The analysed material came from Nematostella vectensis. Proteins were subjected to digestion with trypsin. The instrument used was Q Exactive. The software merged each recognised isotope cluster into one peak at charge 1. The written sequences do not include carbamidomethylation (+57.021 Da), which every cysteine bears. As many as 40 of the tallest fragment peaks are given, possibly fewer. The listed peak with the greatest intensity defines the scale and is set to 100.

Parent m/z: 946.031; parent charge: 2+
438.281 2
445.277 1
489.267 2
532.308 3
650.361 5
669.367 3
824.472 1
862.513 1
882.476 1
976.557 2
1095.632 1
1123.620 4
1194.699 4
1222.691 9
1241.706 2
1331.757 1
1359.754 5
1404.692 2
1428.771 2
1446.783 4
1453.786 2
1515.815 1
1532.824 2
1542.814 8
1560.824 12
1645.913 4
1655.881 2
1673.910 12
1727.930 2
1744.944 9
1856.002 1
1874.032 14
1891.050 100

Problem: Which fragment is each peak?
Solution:
y4+: 445.277
y5+: 532.308
y6+: 669.367
y11+: 1241.706
y13+: 1453.786
b4+: 438.281
b6+: 650.361
b8+: 862.513
b9+: 976.557
b10+: 1123.620
b11+: 1222.691
b12+: 1359.754
b13+: 1446.783
b14+: 1560.824
b15+: 1673.910
b16+: 1744.944
b13-H2O+: 1428.771
b14-H2O+: 1542.814
b16-NH3+: 1727.930
a10+: 1095.632
a11+: 1194.699
a12+: 1331.757
a14+: 1532.824
a15+: 1645.913
precursor+: 1891.050

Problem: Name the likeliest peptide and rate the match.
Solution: APIRPDLVNFVHSNIAK
Chance of being right: 99%

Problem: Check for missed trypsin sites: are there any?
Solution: It has none.

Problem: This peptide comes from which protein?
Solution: Large ribosomal subunit protein uL4 C-terminal domain-containing protein (NEMVEDRAFT_v1g237610, A7SZ61), residues 28 to 44.